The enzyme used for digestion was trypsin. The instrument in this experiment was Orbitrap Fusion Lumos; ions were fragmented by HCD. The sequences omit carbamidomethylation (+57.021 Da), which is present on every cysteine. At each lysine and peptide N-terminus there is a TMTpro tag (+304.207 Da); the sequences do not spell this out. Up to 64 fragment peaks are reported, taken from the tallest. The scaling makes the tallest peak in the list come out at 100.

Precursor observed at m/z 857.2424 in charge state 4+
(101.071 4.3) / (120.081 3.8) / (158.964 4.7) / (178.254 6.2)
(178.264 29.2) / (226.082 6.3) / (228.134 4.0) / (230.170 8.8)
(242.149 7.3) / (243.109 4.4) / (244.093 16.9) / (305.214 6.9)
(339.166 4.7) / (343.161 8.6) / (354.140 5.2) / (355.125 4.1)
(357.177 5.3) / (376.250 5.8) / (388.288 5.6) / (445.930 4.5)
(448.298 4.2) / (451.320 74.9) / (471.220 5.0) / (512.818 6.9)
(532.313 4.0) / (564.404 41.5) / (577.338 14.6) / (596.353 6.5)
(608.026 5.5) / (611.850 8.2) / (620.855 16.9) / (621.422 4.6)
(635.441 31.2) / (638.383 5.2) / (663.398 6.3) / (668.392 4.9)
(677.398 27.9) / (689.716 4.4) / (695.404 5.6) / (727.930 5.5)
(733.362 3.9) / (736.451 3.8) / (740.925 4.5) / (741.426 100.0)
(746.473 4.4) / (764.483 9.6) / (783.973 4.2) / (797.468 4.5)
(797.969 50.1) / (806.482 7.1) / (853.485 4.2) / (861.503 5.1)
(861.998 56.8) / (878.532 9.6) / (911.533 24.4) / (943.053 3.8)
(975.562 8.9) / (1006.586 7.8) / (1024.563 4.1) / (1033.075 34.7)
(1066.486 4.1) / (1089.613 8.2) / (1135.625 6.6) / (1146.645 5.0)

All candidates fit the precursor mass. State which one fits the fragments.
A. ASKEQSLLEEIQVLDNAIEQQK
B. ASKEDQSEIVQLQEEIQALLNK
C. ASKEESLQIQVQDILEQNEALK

C
Matched b and y ions per candidate: 6 for A, 5 for B and 20 for C.

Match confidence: 99%
Explained peaks: immonium Q = 101.071; internal QV = 228.134; internal LQ = 242.149; internal QN = 243.109; internal QD = 244.093; intact tag = 305.214; internal VQD = 343.161; internal QDI = 357.177; b1 = 376.250; b3^2+ = 448.298; y1 = 451.320; internal QVQD = 471.220; b4^2+ = 512.818; y2 = 564.404; b5^2+ = 577.338; b6-H2O^2+ = 611.850; b6^2+ = 620.855; y3 = 635.441; b7-H2O^2+ = 668.392; b7^2+ = 677.398; b8^2+ = 741.426; y4-H2O = 746.473; y4 = 764.483; b9^2+ = 797.969; b10-NH3^2+ = 853.485; y5-NH3 = 861.503; b10^2+ = 861.998; y5 = 878.532; b11^2+ = 911.533; b12^2+ = 975.562; y6 = 1006.586; b13-NH3^2+ = 1024.563; b13^2+ = 1033.075; b14^2+ = 1089.613; y7 = 1135.625